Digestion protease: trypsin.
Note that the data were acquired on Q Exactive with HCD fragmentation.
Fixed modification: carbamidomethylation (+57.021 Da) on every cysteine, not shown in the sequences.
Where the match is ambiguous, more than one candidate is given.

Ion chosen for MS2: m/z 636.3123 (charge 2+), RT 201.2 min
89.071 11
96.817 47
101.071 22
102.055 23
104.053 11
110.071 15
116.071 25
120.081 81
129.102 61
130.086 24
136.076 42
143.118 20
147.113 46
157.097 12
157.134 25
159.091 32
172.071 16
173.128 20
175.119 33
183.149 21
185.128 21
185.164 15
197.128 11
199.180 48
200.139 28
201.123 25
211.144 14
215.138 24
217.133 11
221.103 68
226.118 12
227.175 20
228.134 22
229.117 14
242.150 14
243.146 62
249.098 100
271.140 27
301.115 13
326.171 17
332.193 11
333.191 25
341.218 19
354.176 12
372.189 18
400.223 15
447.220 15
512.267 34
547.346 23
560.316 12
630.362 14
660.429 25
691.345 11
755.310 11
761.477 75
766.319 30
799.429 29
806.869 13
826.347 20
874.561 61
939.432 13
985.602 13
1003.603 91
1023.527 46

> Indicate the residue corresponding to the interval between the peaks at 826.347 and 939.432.
Observed difference: 113.085. Matching residue: leucine or isoleucine (L/I). Residue mass: 113.084.

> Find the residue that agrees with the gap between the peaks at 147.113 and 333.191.
Gap of 186.078 observed, consistent with residue mass 186.079 for tryptophan (W).

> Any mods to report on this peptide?
Yes, specifically cyclisation to pyroglutamate on the N-terminus.

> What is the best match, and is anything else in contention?
[Gln->pyro-Glu]-QHPFDFALWK (99%)

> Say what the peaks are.
101.071 -> Imm-Q | 110.071 -> Imm-H | 120.081 -> Imm-F | 129.102 -> y1-H2O | 130.086 -> y1-NH3 | 147.113 -> y1 | 159.091 -> Imm-W | 221.103 -> a2 | 249.098 -> b2 | 332.193 -> internal FAL | 333.191 -> y2 | 447.220 -> internal DFAL | 512.267 -> y8++ | 691.345 -> internal PFDFAL | 755.310 -> b6 | 826.347 -> b7 | 939.432 -> b8 | 1023.527 -> y8